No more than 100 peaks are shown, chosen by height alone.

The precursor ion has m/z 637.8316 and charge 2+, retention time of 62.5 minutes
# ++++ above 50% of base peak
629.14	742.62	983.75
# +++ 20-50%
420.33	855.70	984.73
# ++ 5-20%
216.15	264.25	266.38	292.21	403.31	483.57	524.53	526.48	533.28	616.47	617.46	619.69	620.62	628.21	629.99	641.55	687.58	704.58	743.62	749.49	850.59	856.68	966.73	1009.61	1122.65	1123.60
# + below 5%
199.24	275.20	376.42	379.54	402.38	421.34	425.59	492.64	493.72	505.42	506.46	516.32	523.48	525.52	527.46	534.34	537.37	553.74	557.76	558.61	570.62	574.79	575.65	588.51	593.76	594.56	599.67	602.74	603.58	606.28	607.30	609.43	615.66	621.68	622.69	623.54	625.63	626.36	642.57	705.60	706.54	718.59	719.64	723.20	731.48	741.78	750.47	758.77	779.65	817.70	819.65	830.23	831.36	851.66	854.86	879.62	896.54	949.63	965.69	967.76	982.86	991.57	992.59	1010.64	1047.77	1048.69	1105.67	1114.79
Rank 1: C(cam)MQLTDFILK(+6), probability 99%
PTMs: carbamidomethylation on C1 and a heavy SILAC label on K10
Molecular formula: C50[13C]6H93N13O16S2
Monoisotopic mass: 1273.6506 Da
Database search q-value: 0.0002
Source protein: Large ribosomal subunit protein eL14 (RPL14, P50914)
Stretches of unproven order: none
Fragment annotation:
ion	m/z
a2	264.25
y2	266.38
b2	292.21
y3	379.54
b3-NH3	403.31
b3	420.33
b3 M+1	421.34
a4	505.42
b4-NH3	516.32
y4	526.48
y4 M+1	527.46
b4	533.28
b4 M+1	534.34
b5-H2O	616.47
p-H2O^2	629.14
y5	641.55
y5 M+1	642.57
b6-H2O	731.48
y6	742.62
y6 M+1	743.62
b6	749.49
b6 M+1	750.47
y7	855.70
y7 M+1	856.68
b7	896.54
y8-H2O	965.69
y8-NH3	966.73
y8-NH3 M+1	967.76
y8	983.75
y8 M+1	984.73
b8-H2O	991.57
b8-NH3	992.59
b8	1009.61
b8 M+1	1010.64
b9-NH3	1105.67
y9	1114.79
b9	1122.65
b9 M+1	1123.60

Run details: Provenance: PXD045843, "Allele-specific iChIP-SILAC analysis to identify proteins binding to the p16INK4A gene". Source organism: Homo sapiens. The sample: strain: HCT116; material: cells; treatment: anti-FLAG immunoprecipitation (iChIP of p16INK4A locus). The protease used was trypsin. The instrument was LTQ Orbitrap Velos, and the fragmentation method was CID. Fragment m/z values are accurate only to about 0.5.